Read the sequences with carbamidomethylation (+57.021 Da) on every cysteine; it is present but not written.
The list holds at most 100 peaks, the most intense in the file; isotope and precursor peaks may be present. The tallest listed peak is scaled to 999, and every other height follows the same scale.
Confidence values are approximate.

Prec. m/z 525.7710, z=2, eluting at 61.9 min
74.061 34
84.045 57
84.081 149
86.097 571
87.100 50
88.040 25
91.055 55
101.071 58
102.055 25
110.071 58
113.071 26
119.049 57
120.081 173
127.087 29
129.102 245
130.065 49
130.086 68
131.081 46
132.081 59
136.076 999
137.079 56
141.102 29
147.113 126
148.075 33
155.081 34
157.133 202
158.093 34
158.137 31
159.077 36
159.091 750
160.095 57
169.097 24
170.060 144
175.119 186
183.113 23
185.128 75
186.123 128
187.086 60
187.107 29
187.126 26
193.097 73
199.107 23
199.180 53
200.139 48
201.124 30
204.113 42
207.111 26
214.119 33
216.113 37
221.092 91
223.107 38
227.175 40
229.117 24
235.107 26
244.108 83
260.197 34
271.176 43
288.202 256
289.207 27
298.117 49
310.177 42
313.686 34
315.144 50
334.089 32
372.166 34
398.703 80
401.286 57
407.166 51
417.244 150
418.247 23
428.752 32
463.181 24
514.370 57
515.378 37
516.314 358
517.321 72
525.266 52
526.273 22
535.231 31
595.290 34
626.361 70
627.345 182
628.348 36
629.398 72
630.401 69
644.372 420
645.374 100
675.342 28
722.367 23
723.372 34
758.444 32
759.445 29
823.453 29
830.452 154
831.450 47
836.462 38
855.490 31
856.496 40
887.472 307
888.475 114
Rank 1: YGWQVELR - 99%
Mass error: -1.9 ppm
Matched intensity: 62%
From protein: Xylan 1,4-beta-xylosidase (PBR_1276, D8DTM5)
Residues: 241-248
Fragment assignments: 84.045 -> immonium E-H2O, 86.097 -> immonium L/I, 87.100 -> immonium L/I+i, 101.071 -> immonium Q, 102.055 -> immonium E, 136.076 -> immonium Y, 137.079 -> immonium Y+i, 158.093 -> y1-NH3, 159.091 -> immonium W, 160.095 -> immonium W+i, 175.119 -> y1, 193.097 -> a2, 201.124 -> int(VE-CO), 216.113 -> int(GW-CO), 221.092 -> b2, 229.117 -> int(VE), 244.108 -> int(GW), 271.176 -> y2-NH3, 288.202 -> y2, 289.207 -> y2+i, 313.686 -> y5-H2O^2, 315.144 -> int(WQ), 372.166 -> int(GWQ), 417.244 -> y3, 418.247 -> y3+i, 516.314 -> y4, 517.321 -> y4+i, 535.231 -> b4, 626.361 -> y5-H2O, 627.345 -> y5-NH3, 628.348 -> y5-NH3+i, 644.372 -> y5, 645.374 -> y5+i, 830.452 -> y6, 831.450 -> y6+i, 887.472 -> y7, 888.475 -> y7+i

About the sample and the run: The biological source of the sample is Segatella baroniae B14. Sample conditions: strain: B14; material: cells; medium: M2-B. Digestion of the proteins employed trypsin. Spectra from Q Exactive HF, fragmentation method HCD.